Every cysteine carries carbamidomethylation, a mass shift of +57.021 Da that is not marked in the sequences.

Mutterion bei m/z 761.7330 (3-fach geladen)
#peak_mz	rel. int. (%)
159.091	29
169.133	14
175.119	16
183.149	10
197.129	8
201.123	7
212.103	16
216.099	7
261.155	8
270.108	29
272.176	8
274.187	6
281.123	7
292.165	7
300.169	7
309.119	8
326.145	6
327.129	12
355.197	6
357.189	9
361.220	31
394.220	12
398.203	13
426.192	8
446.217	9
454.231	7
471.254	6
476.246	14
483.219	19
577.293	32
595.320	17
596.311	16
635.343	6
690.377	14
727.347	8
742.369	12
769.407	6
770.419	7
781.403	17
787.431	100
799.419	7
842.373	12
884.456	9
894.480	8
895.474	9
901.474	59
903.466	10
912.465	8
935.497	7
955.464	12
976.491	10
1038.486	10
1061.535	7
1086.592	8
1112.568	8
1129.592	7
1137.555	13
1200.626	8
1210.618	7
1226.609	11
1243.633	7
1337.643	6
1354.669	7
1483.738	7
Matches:
1) QGTGVGLWIQNGK(carb)NPLTDSVR, 90%
Mods: carbamylation on K13
Monoisotopic mass: 2282.1767 Da
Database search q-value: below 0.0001
Protein: Uncharacterized protein (DPMN_165469, A0A9D4EVD6)
Protein positions: 162-182
Organism: Dreissena polymorpha
Observed mass: 2282.177 Da
Stretches of unproven order: Q1-Q10, G12-K13
Annotated peaks: 175.119 is y1, 274.187 is y2, 361.220 is y3, 476.246 is y4, 577.293 is y5, 690.377 is y6, 787.431 is y7, 394.220 is y7^2+, 901.474 is y8, 1129.592 is y10, 1243.633 is y11, 884.456 is y8-NH3, 1112.568 is y10-NH3, 1226.609 is y11-NH3, 1354.669 is y12-NH3, 912.465 is y16-NH3^2+, 270.108 is b3-NH3, 326.145 is b4-H2O, 327.129 is b4-NH3, 483.219 is b6-NH3, 595.320 is b7-H2O, 781.403 is b8-H2O, 894.480 is b9-H2O, 895.474 is b9-NH3, 212.103 is int(NP), 216.099 is int(GTG), 272.176 is int(LW-CO), 300.169 is int(LW), 159.091 is immonium W

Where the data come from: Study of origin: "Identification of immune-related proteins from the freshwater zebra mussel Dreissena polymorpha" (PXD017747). Organism of origin: Dreissena polymorpha. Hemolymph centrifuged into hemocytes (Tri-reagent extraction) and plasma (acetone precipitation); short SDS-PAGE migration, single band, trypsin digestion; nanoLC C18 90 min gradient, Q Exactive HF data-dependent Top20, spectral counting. The enzyme used for digestion was trypsin. The mass spectrometer used for acquisition was Q Exactive HF.